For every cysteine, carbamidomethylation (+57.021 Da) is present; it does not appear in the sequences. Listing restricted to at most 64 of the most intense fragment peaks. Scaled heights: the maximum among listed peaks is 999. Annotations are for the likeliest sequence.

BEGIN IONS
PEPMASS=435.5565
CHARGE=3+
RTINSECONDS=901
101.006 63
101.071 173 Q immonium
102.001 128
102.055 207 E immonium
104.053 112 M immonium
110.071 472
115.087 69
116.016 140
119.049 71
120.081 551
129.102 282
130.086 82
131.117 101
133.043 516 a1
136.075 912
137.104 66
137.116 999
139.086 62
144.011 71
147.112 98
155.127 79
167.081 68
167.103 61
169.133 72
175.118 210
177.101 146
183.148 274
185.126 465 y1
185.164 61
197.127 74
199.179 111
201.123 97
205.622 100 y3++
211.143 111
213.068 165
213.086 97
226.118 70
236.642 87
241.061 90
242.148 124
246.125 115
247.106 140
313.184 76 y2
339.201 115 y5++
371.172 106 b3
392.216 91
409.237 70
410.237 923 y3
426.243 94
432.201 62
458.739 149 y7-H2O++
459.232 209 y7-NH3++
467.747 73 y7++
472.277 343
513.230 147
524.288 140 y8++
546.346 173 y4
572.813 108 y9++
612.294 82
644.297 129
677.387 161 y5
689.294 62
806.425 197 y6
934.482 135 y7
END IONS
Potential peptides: {"CPLQEMK[Label:13C(6)15N(2)]PQR[Label:13C(6)15N(4)]": 0.99}
Modifications: a heavy SILAC label on K7 and a heavy SILAC label on R10
Chemical formula: C41[13C]12H91N11[15N]6O16S2
Calculated monoisotopic mass: 1303.6496 Da
Precursor mass error: -1.5 ppm
Intensity explained: 36%
Bonds covered: 9 of 9
Source protein: ATP-dependent RNA helicase DDX55 (DDX55, Q8NHQ9)
Protein positions: 389-398
Species: Homo sapiens
Neutral mass: 1303.648 Da
Residues the ladder does not order: none

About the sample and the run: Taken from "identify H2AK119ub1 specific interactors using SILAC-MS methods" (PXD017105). Sample source (organism): Homo sapiens. Sample conditions: strain: HEK293T; material: nuclear extract pull-down; extract: mononucleosome pull-down, in-gel digest; bait: H2AK119ub1 mononucleosome and unmodified H2A mononucleosome mixed. Digestion enzyme: trypsin. Recorded with HCD fragmentation (instrument: Q Exactive).